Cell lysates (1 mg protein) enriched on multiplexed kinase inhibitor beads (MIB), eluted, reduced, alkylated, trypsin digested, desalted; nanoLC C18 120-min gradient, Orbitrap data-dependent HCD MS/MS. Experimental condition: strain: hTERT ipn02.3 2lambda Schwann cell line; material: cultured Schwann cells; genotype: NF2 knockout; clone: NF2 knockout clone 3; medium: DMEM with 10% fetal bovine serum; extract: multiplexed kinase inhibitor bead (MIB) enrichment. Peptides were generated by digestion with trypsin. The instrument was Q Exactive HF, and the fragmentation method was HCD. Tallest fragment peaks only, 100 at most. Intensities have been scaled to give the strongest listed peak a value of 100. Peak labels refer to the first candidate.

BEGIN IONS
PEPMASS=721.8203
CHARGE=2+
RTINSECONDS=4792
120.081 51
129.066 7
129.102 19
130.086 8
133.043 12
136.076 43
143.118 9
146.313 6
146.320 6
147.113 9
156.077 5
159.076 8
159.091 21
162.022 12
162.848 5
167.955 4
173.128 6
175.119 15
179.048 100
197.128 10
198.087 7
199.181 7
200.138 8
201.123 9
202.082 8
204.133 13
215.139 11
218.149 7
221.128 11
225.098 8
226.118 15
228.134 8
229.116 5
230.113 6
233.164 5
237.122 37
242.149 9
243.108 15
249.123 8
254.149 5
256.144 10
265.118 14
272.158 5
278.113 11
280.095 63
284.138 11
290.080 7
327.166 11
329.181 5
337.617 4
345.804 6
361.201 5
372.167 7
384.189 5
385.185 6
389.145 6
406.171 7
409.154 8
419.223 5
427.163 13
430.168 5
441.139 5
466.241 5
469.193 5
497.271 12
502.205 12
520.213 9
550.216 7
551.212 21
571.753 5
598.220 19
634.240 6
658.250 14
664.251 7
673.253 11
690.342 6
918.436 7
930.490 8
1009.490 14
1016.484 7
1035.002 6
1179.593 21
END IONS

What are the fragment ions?
179.048 -> y1 +C[Carbamidomethyl]; 280.095 -> y2 +T; 427.163 -> y3 +F; 243.108 -> b2 +QN; 406.171 -> b3 +Y; 520.213 -> b4 +N; 1016.484 -> b9; 409.154 -> y3-H2O; 225.098 -> b2-H2O; 389.145 -> b3-NH3; 502.205 -> b4-H2O; 254.149 -> int(TGI-H2O); 272.158 -> int(TGI); 327.166 -> int(PQT); 384.189 -> int(PQTG); 497.271 -> int(PQTGI); 120.081 -> immonium F; 133.043 -> immonium C(cam); 136.076 -> immonium Y

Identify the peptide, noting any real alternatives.
QNYNPQTGIFTC[Carbamidomethyl] (99%)

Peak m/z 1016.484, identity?
Ion b9 is the peak at m/z 1016.484: the first 9 residues (QNYNPQTGI), charge 1+.

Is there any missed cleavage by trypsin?
Missed cleavages: none.

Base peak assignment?
The annotation at m/z 179.048 is y1, which stands for the last residue (C), charge 1+.